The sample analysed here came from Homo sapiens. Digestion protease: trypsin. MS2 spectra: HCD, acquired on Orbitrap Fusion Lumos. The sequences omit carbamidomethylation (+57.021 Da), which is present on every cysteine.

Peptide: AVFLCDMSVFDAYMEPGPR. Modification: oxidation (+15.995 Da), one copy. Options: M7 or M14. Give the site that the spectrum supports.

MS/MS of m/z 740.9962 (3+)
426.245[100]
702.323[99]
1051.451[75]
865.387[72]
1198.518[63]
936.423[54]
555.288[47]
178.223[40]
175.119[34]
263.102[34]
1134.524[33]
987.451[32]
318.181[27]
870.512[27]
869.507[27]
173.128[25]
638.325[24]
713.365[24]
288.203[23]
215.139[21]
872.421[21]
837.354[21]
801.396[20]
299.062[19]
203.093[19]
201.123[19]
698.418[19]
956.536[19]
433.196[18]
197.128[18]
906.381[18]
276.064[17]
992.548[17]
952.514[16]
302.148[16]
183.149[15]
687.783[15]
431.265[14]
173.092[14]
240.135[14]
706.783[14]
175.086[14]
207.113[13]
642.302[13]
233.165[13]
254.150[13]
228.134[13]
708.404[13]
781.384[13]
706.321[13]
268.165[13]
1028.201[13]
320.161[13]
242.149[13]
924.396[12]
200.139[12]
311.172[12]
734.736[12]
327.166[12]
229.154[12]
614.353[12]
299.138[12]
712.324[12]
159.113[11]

Supporting ion data: y6 at 702.323, y7 at 865.387 and y9 at 1051.451. Fit: M14, not M7. Localized to M14: AVFLCDMSVFDAYM(+15.99)EPGPR.

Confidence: 0.99
Peak labels: 175.12 y1; 263.10 int. FD; 276.06 int. CD; 318.18 b3; 426.25 y4; 431.27 b4; 433.20 y7^2; 555.29 y5; 638.33 y6-64; 702.32 y6; 706.32 b6; 837.35 b7; 865.39 y7; 872.42 y8-64; 906.38 b8-18; 924.40 b8; 936.42 y8; 987.45 y9-64; 1051.45 y9; 1134.52 y10-64; 1198.52 y10